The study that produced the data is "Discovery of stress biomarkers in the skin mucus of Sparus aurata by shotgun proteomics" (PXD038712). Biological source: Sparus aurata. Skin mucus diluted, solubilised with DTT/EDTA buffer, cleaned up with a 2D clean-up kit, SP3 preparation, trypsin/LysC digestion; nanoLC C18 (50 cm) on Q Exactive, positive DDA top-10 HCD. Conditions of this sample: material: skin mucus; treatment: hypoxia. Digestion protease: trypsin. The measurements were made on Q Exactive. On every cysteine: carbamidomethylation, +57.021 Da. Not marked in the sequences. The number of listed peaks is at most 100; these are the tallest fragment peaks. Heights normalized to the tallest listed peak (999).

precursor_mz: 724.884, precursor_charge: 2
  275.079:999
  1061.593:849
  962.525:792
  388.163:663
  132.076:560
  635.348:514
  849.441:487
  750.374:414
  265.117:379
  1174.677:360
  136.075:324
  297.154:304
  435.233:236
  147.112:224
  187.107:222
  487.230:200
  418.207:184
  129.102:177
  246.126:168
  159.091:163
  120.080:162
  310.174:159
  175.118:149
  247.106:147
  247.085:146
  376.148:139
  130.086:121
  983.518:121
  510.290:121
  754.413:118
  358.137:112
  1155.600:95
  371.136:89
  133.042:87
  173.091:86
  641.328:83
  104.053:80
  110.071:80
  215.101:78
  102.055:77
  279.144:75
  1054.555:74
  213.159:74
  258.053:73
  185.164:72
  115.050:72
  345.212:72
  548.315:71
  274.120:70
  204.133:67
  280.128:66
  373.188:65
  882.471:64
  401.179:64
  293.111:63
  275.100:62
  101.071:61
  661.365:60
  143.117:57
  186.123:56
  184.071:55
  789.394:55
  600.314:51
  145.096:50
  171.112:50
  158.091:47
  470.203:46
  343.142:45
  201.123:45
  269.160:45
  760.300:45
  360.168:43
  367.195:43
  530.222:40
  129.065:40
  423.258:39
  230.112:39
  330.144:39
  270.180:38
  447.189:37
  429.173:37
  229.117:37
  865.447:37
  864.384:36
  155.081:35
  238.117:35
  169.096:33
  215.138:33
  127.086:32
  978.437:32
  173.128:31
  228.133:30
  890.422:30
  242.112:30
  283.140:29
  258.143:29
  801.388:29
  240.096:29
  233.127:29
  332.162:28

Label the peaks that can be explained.
175.118,y1 +R
435.233,y3 +PY
548.315,y4 +L
635.348,y5 +S
750.374,y6 +D
849.441,y7 +V
962.525,y8 +L
1061.593,y9 +V
1174.677,y10 +I
275.079,b2 +NC
388.163,b3 +I
487.230,b4 +V
600.314,b5 +L
158.091,y1-NH3
418.207,y3-NH3
258.053,b2-NH3
371.136,b3-NH3
470.203,b4-NH3
247.085,a2
360.168,a3
173.128,int SL-CO
185.164,int IV-CO
187.107,int VD-CO
201.123,int SL
213.159,int IV
215.101,int VD
246.126,int CI-CO
274.120,int CI
373.188,int CIV
133.042,imm(C(cam))
136.075,imm(Y)

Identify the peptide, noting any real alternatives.
NCIVLVDSLPYR, 99%

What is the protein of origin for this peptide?
40S ribosomal protein S8 (RPS8, A0A671WHK1), residues 129 to 140.

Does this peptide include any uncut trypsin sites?
None.

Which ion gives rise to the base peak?
The peak at m/z 275.079 is b2: the first 2 residues (NC), charge 1+.